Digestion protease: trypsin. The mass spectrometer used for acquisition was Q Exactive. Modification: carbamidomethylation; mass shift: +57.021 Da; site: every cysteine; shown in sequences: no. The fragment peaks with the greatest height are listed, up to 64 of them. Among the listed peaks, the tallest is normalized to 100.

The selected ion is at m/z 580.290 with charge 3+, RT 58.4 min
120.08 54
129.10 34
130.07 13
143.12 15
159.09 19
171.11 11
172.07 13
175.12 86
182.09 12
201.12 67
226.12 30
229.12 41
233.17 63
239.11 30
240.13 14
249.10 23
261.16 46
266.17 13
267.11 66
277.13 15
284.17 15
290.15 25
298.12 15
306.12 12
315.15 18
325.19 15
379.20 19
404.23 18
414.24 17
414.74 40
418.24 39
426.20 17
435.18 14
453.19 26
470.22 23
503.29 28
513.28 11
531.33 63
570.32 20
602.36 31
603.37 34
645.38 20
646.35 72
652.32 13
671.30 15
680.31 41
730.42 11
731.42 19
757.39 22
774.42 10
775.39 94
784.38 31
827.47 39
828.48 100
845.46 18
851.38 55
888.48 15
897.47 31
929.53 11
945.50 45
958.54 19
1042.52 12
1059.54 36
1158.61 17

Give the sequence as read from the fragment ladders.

Precursor neutral mass is 1737.848 Da (m/z 580.290, charge state 3+).

y series (read from the C-terminus; start 19.018, water plus a proton):
y1 175.12: +156.10 = R
y2 290.15: +115.03 = D
y3 418.24: +128.09 = K
y4 531.33: +113.09 = L/I
y5 646.35: +115.02 = D
y6 775.39: +129.04 = E
y7 888.48: +113.09 = L/I
y8 945.50: +57.02 = G
y9 1059.54: +114.04 = N
y10 1158.61: +99.07 = V
Spacing between the final y ion and MH+: 580.25 = an unread stretch

Series: b; read from: N-terminus; start: a proton (1.007):
b2 267.11: +266.10 = tentatively E + H, order unknown
b3 453.19: +186.08 = W
b5 680.31: +227.12 = tentatively A + R, or L/I + N, or Q + V, order unknown
b7 851.38: +171.07 = tentatively G + N, order unknown

Given the precursor mass, the b ion at 453.19 and the y ion at 1158.61 break bonds that are 128.06 apart: Q

So far the sequence reads <266.10>WQVNGLEDLKDR, with masses in place of the unread parts. Leu and Ile weigh the same, so both are written L.

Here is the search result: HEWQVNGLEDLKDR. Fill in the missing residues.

266.10 Da is HE, whose residues add up to 266.102.
The whole peptide comes to 1737.843 Da, against 1737.848 measured.

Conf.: 99%
Peak identities:
143.12 internal GL-CO
159.09 immonium W
171.11 internal GL
172.07 internal NG
175.12 y1
201.12 internal DL-CO
229.12 internal DL
239.11 a2
249.10 b2-H2O
266.17 y4^2
267.11 b2
290.15 y2
315.15 internal WQ
379.20 y6-H2O^2
418.24 y3
426.20 b7^2
435.18 b3-H2O
453.19 b3
531.33 y4
646.35 y5
652.32 a5
680.31 b5
757.39 y6-H2O
775.39 y6
851.38 b7
888.48 y7
945.50 y8
1042.52 y9-NH3
1059.54 y9
1158.61 y10